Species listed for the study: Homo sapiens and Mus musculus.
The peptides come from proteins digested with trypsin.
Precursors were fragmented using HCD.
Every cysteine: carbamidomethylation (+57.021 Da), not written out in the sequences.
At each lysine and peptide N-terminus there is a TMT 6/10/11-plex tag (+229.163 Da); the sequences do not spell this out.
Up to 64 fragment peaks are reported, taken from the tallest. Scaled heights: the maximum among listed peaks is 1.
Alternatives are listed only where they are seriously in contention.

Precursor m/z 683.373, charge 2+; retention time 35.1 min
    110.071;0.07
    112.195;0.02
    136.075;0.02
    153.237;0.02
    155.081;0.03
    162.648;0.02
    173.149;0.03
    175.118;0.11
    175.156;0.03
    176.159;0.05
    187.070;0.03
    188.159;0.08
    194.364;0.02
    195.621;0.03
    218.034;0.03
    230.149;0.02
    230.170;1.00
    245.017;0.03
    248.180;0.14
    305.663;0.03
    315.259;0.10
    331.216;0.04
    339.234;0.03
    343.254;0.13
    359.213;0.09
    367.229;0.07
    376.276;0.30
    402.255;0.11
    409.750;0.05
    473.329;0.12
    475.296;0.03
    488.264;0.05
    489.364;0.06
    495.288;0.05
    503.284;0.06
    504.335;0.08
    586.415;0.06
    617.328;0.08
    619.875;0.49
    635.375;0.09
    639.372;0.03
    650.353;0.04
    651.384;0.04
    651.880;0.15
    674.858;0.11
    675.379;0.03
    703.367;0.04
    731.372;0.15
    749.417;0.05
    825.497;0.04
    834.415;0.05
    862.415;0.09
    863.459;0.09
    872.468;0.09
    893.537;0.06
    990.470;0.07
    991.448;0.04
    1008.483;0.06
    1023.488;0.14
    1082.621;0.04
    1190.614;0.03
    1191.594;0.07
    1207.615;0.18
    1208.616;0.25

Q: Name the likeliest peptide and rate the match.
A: LCNNMQK, probability 0.99

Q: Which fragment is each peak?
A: tag ion at 230.170, a1 at 315.259, b1 at 343.254, y1 at 376.276, b2 at 503.284, y2 at 504.335, b3 at 617.328, y3 at 635.375, p-NH3^2+ at 674.858, b4 at 731.372, y4 at 749.417, a5 at 834.415, b5 at 862.415, y5 at 863.459, b6 at 990.470, y6 at 1023.488

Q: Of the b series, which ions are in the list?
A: b1, b2, b3, b4, b5 and b6.

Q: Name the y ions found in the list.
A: y1, y2, y3, y4, y5 and y6.